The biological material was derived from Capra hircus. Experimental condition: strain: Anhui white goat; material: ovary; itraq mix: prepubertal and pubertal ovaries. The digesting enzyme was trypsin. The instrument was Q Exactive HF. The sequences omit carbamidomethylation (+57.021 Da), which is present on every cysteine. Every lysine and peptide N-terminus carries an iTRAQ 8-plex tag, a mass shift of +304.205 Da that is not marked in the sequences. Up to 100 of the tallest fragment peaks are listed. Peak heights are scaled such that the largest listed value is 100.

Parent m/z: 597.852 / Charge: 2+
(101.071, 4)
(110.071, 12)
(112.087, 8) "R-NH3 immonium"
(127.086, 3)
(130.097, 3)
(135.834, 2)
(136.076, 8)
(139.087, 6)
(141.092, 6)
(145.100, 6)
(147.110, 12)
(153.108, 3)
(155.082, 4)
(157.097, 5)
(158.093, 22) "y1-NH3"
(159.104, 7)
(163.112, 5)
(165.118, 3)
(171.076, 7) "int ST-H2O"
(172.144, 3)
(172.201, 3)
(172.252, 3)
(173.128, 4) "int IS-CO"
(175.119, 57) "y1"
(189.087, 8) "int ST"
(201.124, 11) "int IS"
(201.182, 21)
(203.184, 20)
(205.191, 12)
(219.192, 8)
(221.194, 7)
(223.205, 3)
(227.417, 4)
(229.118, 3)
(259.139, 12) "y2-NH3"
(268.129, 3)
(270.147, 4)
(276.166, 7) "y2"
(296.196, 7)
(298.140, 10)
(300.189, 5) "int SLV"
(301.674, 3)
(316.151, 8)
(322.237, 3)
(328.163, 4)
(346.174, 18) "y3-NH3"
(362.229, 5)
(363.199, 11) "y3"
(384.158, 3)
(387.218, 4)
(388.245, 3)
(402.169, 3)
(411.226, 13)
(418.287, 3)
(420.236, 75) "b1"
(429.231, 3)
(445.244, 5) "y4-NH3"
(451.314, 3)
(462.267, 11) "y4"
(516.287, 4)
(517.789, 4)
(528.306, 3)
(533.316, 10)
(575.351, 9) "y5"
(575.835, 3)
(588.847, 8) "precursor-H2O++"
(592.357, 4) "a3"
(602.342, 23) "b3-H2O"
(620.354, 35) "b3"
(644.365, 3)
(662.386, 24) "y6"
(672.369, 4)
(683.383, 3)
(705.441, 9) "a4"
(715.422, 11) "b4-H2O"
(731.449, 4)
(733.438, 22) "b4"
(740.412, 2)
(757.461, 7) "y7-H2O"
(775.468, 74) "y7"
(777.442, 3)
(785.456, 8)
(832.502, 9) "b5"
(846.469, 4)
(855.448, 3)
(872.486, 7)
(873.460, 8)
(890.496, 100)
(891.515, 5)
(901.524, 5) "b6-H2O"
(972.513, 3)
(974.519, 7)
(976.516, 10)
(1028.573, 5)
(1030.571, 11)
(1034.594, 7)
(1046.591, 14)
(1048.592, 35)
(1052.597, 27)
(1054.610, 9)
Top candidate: DISLVSTR - secure, 99%
Calculated monoisotopic mass: 1193.6923 Da
Bond coverage: 7 of 7
Residues whose order the peaks leave open: none